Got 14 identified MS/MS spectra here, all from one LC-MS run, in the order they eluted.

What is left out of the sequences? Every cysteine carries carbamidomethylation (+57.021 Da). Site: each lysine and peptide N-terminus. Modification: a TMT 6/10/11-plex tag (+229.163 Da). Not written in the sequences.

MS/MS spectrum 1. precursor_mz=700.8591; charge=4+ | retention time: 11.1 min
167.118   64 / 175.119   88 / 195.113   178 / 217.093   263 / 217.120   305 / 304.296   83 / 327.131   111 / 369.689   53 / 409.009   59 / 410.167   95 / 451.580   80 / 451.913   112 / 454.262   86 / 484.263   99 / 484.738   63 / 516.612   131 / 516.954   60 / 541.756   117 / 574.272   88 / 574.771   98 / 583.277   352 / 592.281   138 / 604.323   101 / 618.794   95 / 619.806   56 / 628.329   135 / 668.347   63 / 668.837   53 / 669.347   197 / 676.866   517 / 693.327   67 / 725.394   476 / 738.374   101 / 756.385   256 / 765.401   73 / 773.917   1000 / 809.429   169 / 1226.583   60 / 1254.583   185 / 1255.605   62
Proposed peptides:
- SHSGASPDNTAPPPPPPRPQPSHSR: 0.90
Elemental formula: C117[13C]4H187N38[15N]O38; Precursor neutral mass: 2799.407 Da
Annotation: internal-PP-CO 167.118; y1 175.119; internal-PP 195.113; internal-PDN 327.131; b6-H2O²⁺ 369.689; y12³⁺ 451.580; y12³⁺+i 451.913; b2 454.262; b8²⁺ 484.738; b9²⁺ 541.756; b10-H2O²⁺ 583.277; b10²⁺ 592.281; b11-H2O²⁺ 618.794; y11²⁺ 628.329; y12-NH3²⁺ 668.347; b5 669.347; y12²⁺ 676.866; y13²⁺ 725.394; b6-H2O 738.374; b6 756.385; y14-NH3²⁺ 765.401; y14²⁺ 773.917; y15²⁺ 809.429; b11 1254.583

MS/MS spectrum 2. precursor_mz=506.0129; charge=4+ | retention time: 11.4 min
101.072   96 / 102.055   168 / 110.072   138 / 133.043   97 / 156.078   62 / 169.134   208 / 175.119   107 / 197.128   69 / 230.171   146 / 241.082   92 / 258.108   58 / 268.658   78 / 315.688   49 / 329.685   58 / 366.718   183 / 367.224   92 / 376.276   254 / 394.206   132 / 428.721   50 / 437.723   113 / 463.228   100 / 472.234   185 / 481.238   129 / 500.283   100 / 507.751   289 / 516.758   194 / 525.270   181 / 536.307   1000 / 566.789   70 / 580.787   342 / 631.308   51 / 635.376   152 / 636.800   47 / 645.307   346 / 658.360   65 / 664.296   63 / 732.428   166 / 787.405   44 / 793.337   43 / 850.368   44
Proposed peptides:
- HGPHESSAQEPVCK: 0.99
Elemental formula: C80[13C]8H139N23[15N]2O27S; Precursor neutral mass: 2020.022 Da
Annotation: Imm-Q 101.072; Imm-E 102.055; Imm-H 110.072; Imm-C(cam) 133.043; internal-PV-CO 169.134; internal-PV 197.128; cleaved tag 230.171; internal-QE 258.108; y2²⁺ 268.658; b4²⁺ 329.685; y4²⁺ 366.718; y1 376.276; b5²⁺ 394.206; b6-H2O²⁺ 428.721; b6²⁺ 437.723; b7-H2O²⁺ 472.234; b7²⁺ 481.238; b8-H2O²⁺ 507.751; b8²⁺ 516.758; y2 536.307; b9²⁺ 580.787; y3 635.376; b10-NH3²⁺ 636.800; b10²⁺ 645.307; b4 658.360; y4 732.428; b5 787.405

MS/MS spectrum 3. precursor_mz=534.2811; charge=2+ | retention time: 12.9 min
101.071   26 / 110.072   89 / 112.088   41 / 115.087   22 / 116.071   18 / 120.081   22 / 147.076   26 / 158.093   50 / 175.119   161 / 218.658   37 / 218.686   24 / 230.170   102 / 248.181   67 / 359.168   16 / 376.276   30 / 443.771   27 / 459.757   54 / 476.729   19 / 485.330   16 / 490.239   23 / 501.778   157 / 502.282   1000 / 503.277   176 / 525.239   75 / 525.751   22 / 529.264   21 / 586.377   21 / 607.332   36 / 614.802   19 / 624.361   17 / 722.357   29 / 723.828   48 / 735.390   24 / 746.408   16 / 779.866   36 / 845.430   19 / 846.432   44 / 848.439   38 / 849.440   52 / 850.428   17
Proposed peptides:
- GVVTCM(ox)R: 0.90
Elemental formula: C40[13C]4H79N12[15N]O13S2; Precursor neutral mass: 1066.548 Da
Annotation: Imm-R-NH3 112.088; y1-NH3 158.093; y1 175.119; cleaved tag 230.170; b3 485.330; parent-CH4SO²⁺ 502.282; b4 586.377; b5 746.408

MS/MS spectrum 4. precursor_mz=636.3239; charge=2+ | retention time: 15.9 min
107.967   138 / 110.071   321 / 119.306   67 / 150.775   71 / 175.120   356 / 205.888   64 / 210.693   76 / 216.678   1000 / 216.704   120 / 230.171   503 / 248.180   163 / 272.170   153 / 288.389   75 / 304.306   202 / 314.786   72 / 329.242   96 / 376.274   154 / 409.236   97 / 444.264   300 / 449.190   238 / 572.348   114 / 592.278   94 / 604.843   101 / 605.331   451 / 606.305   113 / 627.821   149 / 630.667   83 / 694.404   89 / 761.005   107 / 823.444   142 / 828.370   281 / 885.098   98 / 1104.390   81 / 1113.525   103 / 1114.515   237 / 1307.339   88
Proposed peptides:
- VDLHEGCGR: 0.98
Elemental formula: C49[13C]4H87N16[15N]O17S; Precursor neutral mass: 1270.633 Da
Annotation: Imm-H 110.071; y1 175.120; cleaved tag 230.171; b1 329.242; b2 444.264; y4 449.190; parent-NH3²⁺ 627.821; b4 694.404; b5 823.444; y7 828.370

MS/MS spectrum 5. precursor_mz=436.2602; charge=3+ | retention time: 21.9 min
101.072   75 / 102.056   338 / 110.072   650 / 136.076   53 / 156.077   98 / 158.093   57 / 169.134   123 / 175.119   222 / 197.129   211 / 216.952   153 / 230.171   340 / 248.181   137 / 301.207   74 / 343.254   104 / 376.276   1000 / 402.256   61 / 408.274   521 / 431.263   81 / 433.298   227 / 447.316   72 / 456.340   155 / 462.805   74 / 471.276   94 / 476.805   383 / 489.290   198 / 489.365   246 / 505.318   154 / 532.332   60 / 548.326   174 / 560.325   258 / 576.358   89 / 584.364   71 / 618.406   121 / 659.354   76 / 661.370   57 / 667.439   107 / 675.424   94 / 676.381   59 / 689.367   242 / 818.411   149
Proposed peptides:
- TASAEEIK: 0.98
Elemental formula: C51[13C]8H101N11[15N]2O19; Precursor neutral mass: 1305.759 Da
Annotation: Imm-E 102.056; cleaved tag 230.171; y1 376.276; b2 402.256; b3-H2O 471.276; b3 489.290; y2 489.365; a4 532.332; b4 560.325; y3 618.406; a5 661.370; b5 689.367; b6 818.411

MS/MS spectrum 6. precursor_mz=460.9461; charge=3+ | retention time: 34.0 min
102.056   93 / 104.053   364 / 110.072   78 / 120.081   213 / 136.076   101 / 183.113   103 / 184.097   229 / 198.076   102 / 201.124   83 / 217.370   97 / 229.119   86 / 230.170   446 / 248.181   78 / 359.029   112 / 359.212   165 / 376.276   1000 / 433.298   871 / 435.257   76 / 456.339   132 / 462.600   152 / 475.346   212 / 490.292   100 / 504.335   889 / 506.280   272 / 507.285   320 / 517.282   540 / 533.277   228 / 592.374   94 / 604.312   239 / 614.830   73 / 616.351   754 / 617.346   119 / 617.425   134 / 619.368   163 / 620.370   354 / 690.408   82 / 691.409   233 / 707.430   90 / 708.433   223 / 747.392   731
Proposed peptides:
- M(ox)ILSDTVK: 0.98
Elemental formula: C55[13C]8H111N11[15N]2O18S; Precursor neutral mass: 1379.816 Da
Annotation: Imm-M 104.053; cleaved tag 230.170; y1 376.276; y2 475.346; b2 490.292; b4 690.408

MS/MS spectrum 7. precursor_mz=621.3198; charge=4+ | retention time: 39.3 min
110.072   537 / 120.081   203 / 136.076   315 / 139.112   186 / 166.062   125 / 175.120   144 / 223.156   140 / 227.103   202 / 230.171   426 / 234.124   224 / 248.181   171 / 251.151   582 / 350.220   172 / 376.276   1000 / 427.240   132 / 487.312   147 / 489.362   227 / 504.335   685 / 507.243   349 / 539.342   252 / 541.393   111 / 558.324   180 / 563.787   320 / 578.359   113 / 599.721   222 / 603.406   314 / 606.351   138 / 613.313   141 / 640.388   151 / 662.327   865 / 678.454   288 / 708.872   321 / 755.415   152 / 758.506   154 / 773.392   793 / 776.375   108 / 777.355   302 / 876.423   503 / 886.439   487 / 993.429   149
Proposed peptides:
- NPDGYCGLGGTGVSCPTAIK: 0.90
Elemental formula: C100[13C]8H174N26[15N]2O34S2; Precursor neutral mass: 2481.250 Da
Annotation: Imm-Y 136.076; cleaved tag 230.171; y1 376.276; y2 489.362; b4 613.313; y5 758.506; b5 776.375; b7 993.429

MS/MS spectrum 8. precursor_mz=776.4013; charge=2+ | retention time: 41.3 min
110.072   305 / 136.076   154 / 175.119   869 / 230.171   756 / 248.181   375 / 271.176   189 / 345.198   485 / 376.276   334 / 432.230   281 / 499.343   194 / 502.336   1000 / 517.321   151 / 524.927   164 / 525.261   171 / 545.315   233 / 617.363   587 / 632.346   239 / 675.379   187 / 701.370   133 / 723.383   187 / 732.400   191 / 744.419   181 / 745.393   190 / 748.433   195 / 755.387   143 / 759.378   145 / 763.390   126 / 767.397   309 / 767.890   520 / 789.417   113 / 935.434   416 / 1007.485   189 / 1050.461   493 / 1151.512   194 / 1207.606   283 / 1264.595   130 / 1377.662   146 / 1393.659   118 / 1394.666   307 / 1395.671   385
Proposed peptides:
- DSLSMGDDTLLR: 0.99
Elemental formula: C61[13C]4H111N16[15N]O24S; Precursor neutral mass: 1550.788 Da
Annotation: y1 175.119; cleaved tag 230.171; y2-NH3 271.176; b1 345.198; b2 432.230; y4 502.336; a3 517.321; b3 545.315; y5 617.363; b4 632.346; b5 763.390; parent-H2O²⁺ 767.397; parent-NH3²⁺ 767.890; y7 789.417; b7 935.434; y9 1007.485; b8 1050.461; b9 1151.512; y11 1207.606; b10 1264.595

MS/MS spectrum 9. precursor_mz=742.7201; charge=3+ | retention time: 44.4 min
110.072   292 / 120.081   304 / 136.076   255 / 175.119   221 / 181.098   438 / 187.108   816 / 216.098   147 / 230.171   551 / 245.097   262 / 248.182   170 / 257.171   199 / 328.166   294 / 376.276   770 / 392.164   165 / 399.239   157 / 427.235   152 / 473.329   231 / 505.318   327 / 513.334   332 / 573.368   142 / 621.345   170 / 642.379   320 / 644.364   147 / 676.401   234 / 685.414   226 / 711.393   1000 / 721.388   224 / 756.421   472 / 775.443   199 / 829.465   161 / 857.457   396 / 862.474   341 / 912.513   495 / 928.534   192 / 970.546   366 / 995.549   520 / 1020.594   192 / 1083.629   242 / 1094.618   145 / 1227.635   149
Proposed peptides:
- VMLMASPSM(ox)EDLYHK: 0.90
Elemental formula: C92[13C]8H162N20[15N]2O28S3; Precursor neutral mass: 2225.138 Da
Annotation: Imm-H 110.072; Imm-Y 136.076; cleaved tag 230.171; y2²⁺ 257.171; y1 376.276; y2 513.334; b3 573.368; y3 676.401; parent-CH4SO³⁺ 721.388; b5 775.443; b6 862.474

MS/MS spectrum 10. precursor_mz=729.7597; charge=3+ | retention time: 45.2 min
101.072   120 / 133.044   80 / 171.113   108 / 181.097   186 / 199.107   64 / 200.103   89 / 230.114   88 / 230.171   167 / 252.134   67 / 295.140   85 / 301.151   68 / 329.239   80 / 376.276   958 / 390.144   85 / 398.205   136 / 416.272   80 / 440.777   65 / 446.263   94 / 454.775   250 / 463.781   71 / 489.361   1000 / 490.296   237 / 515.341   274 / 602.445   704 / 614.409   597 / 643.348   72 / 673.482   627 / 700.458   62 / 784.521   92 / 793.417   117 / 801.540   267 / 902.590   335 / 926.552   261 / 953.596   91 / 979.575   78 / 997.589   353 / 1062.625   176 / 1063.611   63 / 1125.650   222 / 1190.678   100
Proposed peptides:
- VSVVNPTAQCTQALLK: 0.99
Elemental formula: C90[13C]8H169N23[15N]2O28S; Precursor neutral mass: 2186.257 Da
Annotation: Imm-Q 101.072; Imm-C(cam) 133.044; internal-PT-CO 171.113; internal-PT-H2O 181.097; internal-PT 199.107; internal-AQ 200.103; internal-TQ 230.114; cleaved tag 230.171; internal-TAQ 301.151; b1 329.239; y1 376.276; internal-QCT 390.144; internal-PTAQ 398.205; b2 416.272; y2 489.361; b3 515.341; y3 602.445; b4 614.409; y4 673.482; y5-NH3 784.521; y5 801.540; y6 902.590; b7 926.552; b8-H2O 979.575; b8 997.589; y7 1062.625; b9 1125.650; y8 1190.678

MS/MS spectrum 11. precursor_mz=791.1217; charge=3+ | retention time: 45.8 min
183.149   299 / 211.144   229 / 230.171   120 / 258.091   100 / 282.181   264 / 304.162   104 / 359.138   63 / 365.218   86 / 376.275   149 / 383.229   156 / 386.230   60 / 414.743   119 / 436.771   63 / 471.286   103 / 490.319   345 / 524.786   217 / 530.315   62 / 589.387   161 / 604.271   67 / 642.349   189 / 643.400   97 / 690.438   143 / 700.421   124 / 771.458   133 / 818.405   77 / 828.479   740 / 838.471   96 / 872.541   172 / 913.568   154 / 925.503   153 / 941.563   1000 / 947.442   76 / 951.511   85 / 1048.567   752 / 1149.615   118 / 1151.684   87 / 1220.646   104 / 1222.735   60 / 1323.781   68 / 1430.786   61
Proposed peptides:
- QATLGAGLPIATPCTTVNK: 0.99
Elemental formula: C98[13C]8H181N25[15N]2O31S; Precursor neutral mass: 2370.343 Da
Annotation: internal-LP-CO 183.149; internal-LP 211.144; cleaved tag 230.171; internal-PC 258.091; internal-PIA 282.181; internal-TPC 359.138; y1 376.275; internal-PIAT 383.229; y2 490.319; y7²⁺ 524.786; b3 530.315; y3 589.387; b4 643.400; y4 690.438; b5 700.421; b6 771.458; b7 828.479; a8 913.568; b8 941.563; y6 951.511; y7 1048.567; y8 1149.615; y9 1220.646; b11 1222.735; b12 1323.781; y11 1430.786

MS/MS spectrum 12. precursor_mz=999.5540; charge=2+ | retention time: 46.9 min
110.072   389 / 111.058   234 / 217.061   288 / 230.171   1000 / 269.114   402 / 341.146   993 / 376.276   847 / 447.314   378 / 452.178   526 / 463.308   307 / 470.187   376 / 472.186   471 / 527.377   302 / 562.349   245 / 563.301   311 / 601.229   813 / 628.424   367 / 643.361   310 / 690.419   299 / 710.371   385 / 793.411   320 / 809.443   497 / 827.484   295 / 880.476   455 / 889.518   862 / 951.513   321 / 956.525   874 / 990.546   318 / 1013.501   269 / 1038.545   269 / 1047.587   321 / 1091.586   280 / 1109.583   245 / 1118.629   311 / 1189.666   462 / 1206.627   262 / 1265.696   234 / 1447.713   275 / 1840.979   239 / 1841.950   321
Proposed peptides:
- GFEFVAASAPISESK: 0.99
Elemental formula: C86[13C]8H146N18[15N]2O27; Precursor neutral mass: 1997.093 Da
Annotation: cleaved tag 230.171; y1 376.276; y2 463.308; b3 563.301; b4 710.371; b5 809.443; b6 880.476; y6 889.518; b7 951.513; parent-H2O²⁺ 990.546; b8 1038.545; y8 1047.587; b9 1109.583; y9 1118.629; y10 1189.666; b10 1206.627

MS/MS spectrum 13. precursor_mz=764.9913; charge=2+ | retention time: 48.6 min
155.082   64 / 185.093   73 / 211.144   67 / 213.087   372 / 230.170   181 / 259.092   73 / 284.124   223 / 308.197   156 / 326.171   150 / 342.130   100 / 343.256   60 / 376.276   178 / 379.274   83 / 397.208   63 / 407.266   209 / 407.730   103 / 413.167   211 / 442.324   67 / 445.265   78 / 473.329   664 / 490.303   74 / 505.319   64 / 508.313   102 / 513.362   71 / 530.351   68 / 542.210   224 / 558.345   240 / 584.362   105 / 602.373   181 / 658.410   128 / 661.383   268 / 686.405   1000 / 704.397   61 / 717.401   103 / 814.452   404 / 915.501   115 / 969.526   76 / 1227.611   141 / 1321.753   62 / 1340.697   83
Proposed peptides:
- LVAIAVIDEK: 0.90
Elemental formula: C65[13C]8H127N13[15N]2O19; Precursor neutral mass: 1527.968 Da
Annotation: cleaved tag 230.170; b1 343.256; y1 376.276; b2 442.324; y2 505.319; b3 513.362

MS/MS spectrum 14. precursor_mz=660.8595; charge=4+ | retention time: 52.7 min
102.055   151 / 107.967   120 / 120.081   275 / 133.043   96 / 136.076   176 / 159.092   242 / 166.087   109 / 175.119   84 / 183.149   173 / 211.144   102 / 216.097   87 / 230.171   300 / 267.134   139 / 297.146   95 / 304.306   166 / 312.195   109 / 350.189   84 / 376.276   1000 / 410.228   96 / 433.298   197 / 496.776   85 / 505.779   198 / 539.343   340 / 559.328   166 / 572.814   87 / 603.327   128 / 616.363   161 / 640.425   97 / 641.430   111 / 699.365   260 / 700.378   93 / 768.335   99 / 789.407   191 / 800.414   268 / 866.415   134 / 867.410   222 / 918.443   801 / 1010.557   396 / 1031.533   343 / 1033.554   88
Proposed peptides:
- ELMGEEILGASLSAPLTCYK: 0.90
Elemental formula: C111[13C]8H196N24[15N]2O36S2; Precursor neutral mass: 2639.409 Da
Annotation: Imm-E 102.055; Imm-C(cam) 133.043; Imm-Y 136.076; internal-PL-CO 183.149; internal-PL 211.144; internal-GAS 216.097; cleaved tag 230.171; internal-PLT 312.195; y3²⁺ 350.189; y1 376.276; y6-H2O²⁺ 496.776; y6²⁺ 505.779; y2 539.343; b3 603.327; y3 699.365; b5 789.407; y4 800.414; b6 918.443; y6 1010.557; b7 1031.533

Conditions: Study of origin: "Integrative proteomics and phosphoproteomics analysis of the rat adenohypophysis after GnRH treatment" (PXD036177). Species sampled: Rattus norvegicus. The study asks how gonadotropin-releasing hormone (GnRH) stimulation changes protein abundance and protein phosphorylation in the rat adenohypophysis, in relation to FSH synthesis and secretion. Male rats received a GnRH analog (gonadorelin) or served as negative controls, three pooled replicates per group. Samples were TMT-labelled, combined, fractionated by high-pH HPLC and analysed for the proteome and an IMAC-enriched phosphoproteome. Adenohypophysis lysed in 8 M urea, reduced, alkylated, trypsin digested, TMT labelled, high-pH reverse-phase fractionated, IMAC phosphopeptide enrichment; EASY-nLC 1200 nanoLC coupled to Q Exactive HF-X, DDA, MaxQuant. The sample: material: adenohypophysis; multiplexed conditions: negative control and GnRH (gonadorelin) treated. Proteins were proteolysed with trypsin. Which fragmentation method? HCD.